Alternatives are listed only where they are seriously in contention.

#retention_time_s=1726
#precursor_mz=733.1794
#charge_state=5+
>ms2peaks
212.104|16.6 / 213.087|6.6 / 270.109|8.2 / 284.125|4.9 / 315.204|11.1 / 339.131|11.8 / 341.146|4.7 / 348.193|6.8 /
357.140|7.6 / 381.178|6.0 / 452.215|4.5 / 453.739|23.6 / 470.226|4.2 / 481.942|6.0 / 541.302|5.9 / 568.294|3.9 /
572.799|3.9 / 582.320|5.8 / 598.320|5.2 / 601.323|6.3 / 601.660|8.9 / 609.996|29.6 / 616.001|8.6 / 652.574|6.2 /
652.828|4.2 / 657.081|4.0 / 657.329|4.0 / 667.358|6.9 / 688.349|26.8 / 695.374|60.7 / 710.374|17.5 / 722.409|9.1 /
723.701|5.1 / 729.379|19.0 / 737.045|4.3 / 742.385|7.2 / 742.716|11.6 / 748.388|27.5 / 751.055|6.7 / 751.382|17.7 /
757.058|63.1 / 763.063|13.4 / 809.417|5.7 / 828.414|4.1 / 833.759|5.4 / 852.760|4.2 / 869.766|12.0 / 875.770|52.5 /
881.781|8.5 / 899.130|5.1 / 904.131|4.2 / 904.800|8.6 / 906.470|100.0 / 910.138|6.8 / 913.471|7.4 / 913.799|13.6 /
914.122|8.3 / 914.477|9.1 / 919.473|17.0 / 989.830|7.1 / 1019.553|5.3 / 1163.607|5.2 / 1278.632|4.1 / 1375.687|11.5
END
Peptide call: NRPPRRRAPVQDTEATPGEGTPDGSLPNPGPEPAK 99%
PTMs: none
Monoisotopic mass: 3660.8357 Da
Precursor error: +6.8 ppm
Share of listed intensity explained: 56%
Protein match: Class A basic helix-loop-helix protein 15 (BHLHA15, Q7RTS1)
Taxon: Homo sapiens
Fragment annotation: 906.47 is y(9) | 695.37 is y(7) | 688.35 is y(14)^2 | 453.74 is y(9)^2 | 729.38 is b(20)^3 | 710.37 is b(19)^3 | 919.47 is b(26)^3 | 212.10 is PN internal | 763.06 is b(21)^3 | 1375.69 is y(14) | 315.20 is y(3) | 722.41 is b(12)^2 | 616.00 is b(16)^3 | 881.78 is b(25)^3 | 270.11 is PDG internal | 357.14 is PDGS internal | 989.83 is b(28)^3 | 667.36 is b(18)^3 | 348.19 is y(7)^2 | 213.09 is PD internal | 481.94 is b(12)^3 | 381.18 is PGPE internal | 541.30 is y(5) | 582.32 is b(15)^3 | 809.42 is y(8) | 833.76 is b(23)^3 | 1019.55 is y(10) | 598.32 is y(6) | 1163.61 is y(12) | 284.13 is PGE internal | 341.15 is PGEG internal | 470.23 is PDGSL internal | 852.76 is b(24)^3 | 1278.63 is y(13)

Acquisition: The material is from Homo sapiens. Enzyme: trypsin. The experiment used HCD for fragmentation.